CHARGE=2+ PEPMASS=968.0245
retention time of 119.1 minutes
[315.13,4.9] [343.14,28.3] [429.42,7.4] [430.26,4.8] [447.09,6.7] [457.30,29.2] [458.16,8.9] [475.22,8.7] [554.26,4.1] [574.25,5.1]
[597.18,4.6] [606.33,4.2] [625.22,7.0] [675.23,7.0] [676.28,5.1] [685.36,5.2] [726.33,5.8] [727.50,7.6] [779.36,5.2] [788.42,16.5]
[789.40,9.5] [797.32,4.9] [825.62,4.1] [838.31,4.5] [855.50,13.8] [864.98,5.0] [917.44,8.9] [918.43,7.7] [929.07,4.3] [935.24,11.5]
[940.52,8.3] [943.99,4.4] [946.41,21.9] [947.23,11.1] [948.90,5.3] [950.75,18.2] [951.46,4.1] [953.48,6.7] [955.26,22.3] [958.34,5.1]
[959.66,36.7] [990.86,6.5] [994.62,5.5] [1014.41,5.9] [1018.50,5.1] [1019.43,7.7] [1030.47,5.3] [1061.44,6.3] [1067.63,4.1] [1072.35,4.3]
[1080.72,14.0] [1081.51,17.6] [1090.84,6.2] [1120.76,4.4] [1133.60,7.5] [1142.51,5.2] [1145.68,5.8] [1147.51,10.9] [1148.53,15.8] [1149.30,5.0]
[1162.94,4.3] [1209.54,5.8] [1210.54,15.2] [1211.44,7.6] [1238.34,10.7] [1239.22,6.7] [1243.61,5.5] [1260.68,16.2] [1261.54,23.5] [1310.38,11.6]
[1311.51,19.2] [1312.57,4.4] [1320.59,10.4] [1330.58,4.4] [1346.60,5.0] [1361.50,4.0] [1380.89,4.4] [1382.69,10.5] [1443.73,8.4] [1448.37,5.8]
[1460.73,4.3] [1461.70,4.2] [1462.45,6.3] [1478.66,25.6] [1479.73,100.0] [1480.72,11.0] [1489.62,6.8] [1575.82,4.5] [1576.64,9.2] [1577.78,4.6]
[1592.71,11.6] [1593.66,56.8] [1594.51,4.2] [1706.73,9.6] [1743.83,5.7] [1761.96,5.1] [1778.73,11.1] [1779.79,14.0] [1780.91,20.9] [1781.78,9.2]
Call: (+229.16)-LNPATEYEISLNSVR, probability 99%
Formula: C82[13C]4H140N21[15N]O28 | Monoisotopic mass: 1934.0312 Da | Precursor error: +1.7 ppm | Intensity explained: 27% | Bond coverage: 10 of 14 | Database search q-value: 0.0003 | Protein match: Tenascin-R (TNR, Q92752)
Peak identities:
  457.30 b2
  343.14 b1
  1478.66 y13
  788.42 y7
  1260.68 b9
  1080.72 y9
  855.50 b6
  1592.71 y14
  1310.38 y11
  1147.51 b8
  789.40 y7 M+1
  458.16 b2 M+1
  917.44 y8
  475.22 y4
  1443.73 b11-17
  675.23 y6
  625.22 b4
  1209.54 y10
  726.33 b5
  1743.83 b14-17
  1243.61 b9-17
  1018.50 b7
  315.13 a1
  838.31 b6-17
  1575.82 y14-17
  1330.58 b10-17
  554.26 b3

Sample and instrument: Organism: Homo sapiens. The digesting enzyme was trypsin. MS2 spectra: CID, acquired on Orbitrap Fusion. Fragment m/z values are accurate only to about 0.5.